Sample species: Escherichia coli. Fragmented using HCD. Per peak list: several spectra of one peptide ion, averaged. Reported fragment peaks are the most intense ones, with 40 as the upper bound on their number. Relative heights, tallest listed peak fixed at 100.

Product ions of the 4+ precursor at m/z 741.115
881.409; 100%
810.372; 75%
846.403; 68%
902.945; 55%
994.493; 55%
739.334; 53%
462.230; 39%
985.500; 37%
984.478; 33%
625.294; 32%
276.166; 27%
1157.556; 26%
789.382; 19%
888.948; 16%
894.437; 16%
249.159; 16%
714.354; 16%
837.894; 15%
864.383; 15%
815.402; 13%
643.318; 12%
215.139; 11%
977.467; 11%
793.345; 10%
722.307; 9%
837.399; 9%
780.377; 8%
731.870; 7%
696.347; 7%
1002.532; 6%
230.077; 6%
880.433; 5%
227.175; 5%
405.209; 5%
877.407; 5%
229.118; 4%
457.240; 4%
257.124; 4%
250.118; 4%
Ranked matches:
- KAEQWATGLKYDAN(deam)NIYLAANYGETR: 0.90
- KAEQWATGLKYDANN(deam)IYLAANYGETR: 0.10
Modified residues: deamidation on N14; Molecular formula: C132H197N35O43; Monoisotopic mass: 2960.4305 Da; Backbone bonds with an ion: 18 of 25
Peak identities (best match): 881.409 = y8+, 810.372 = y7+, 846.403 = b15++, 902.945 = b16++, 994.493 = y9+, 739.334 = y6+, 462.230 = y4+, 985.500 = b9+, 984.478 = b17++, 625.294 = y5+, 276.166 = y2+, 1157.556 = y10+, 789.382 = b14++, 894.437 = b16-NH3++, 714.354 = b6+, 837.894 = b15-NH3++, 864.383 = y8-NH3+, 815.402 = b7+, 643.318 = b5+, 977.467 = y9-NH3+, 793.345 = y7-NH3+, 722.307 = y6-NH3+, 837.399 = b15-H2O++, 780.377 = b14-H2O++, 731.870 = b13++, 696.347 = b12++, 230.077 = int. N(deam)N, 405.209 = y3+, 457.240 = b4+, 257.124 = int. AAN